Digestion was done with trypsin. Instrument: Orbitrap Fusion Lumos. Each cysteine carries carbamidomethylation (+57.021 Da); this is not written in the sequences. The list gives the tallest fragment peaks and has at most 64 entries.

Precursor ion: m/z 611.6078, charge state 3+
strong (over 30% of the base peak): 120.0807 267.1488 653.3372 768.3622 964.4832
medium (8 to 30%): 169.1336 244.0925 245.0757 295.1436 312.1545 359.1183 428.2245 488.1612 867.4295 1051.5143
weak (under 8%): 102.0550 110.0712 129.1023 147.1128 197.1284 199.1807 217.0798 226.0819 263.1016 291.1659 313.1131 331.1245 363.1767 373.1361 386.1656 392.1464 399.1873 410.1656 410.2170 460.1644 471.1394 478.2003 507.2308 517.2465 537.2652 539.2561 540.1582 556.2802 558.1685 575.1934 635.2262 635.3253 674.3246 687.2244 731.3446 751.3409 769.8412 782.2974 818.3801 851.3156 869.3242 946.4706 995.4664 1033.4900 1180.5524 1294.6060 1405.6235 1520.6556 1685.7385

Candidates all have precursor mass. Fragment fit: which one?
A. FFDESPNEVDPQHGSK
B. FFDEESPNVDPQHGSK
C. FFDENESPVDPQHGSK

Candidate C, FFDENESPVDPQHGSK. Matched fragment ions of the b and y series: 12 for A, 12 for B and 17 for C.

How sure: 99%
Explained peaks: immonium E 102.0550, immonium H 110.0712, immonium F 120.0807, y1-H2O 129.1023, y1 147.1128, int(PV-CO) 169.1336, int(PV) 197.1284, int(ES) 217.0798, int(EN-H2O) 226.0819, int(EN) 244.0925, int(DE) 245.0757, int(FD) 263.1016, a2 267.1488, y3 291.1659, b2 295.1436, int(PVD) 312.1545, int(NES-H2O) 313.1131, int(NES) 331.1245, int(DEN) 359.1183, int(PQH) 363.1767, int(ENE) 373.1361, int(FDE) 392.1464, int(SPVD) 399.1873, b3 410.1656, y4-H2O 410.2170, y4 428.2245, int(ENES) 460.1644, int(DPQH) 478.2003, int(DENE) 488.1612, int(PQHGS) 507.2308, int(PVDPQ) 537.2652, y5-NH3 539.2561, y5 556.2802, y6-H2O 635.3253, y6 653.3372, int(PVDPQH) 674.3246, y7-NH3 751.3409, y7 768.3622, y14^2+ 769.8412, b6 782.2974, b7-H2O 851.3156, y8 867.4295, b7 869.3242, y9-H2O 946.4706, y9 964.4832, y10 1051.5143, y11 1180.5524, y12 1294.6060, y13-H2O 1405.6235, y14-H2O 1520.6556, y15 1685.7385